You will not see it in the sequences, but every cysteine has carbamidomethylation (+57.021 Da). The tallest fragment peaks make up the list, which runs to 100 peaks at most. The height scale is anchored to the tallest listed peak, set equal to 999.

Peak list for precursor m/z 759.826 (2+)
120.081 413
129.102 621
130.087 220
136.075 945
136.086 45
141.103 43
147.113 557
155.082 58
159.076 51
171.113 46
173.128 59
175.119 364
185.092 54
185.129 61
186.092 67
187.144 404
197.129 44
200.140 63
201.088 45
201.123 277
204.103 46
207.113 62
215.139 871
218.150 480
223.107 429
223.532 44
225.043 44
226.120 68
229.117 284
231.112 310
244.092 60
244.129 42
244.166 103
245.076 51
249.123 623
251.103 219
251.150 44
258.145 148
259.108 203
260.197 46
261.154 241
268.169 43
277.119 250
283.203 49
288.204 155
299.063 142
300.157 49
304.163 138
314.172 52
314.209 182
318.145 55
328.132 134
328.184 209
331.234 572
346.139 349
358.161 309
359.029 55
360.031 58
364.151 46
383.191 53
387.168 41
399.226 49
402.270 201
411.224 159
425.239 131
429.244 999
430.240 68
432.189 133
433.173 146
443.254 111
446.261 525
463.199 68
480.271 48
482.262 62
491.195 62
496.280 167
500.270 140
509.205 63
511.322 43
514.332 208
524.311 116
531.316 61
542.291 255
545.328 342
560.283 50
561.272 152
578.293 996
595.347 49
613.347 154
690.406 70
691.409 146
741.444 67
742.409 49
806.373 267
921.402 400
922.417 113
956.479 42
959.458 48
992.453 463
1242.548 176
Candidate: EFSYADGGNPGYNK (0.99)
PTMs: none
Molecular formula: C67H91N17O24
Backbone bonds with an ion: 8 of 13
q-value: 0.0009
Species: Mus musculus
Measured neutral mass: 1517.637 Da
Explained peaks: F immonium 120.081; y1-H2O+ 129.102; y1-NH3+ 130.087; Y immonium 136.075; y1+ 147.113; int ADG 244.092; y2-NH3+ 244.129; a2+ 249.123; b2-H2O+ 259.108; y2+ 261.154; b2+ 277.119; int PGY 318.145; b3-H2O+ 346.139; b3+ 364.151; int NPGY 432.189; b4-H2O+ 509.205; y5-NH3+ 561.272; y5+ 578.293; y8+ 806.373; y9+ 921.402; y10+ 992.453; y12+ 1242.548

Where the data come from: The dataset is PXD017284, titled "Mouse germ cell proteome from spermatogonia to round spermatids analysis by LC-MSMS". This one is from Mus musculus. Proteomic profiling of mouse male germ cells isolated at nine sub-stages of spermatogenesis, from spermatogonia through meiosis to round spermatids. Each sample's peptides were split into five high-pH fractions and each fraction was analysed three times. Conditions of this sample: material: male germ cells; time: round spermatids; fraction: fraction 1. The peptides come from proteins digested with trypsin. The instrument in this experiment was Q Exactive HF; ions were fragmented by HCD.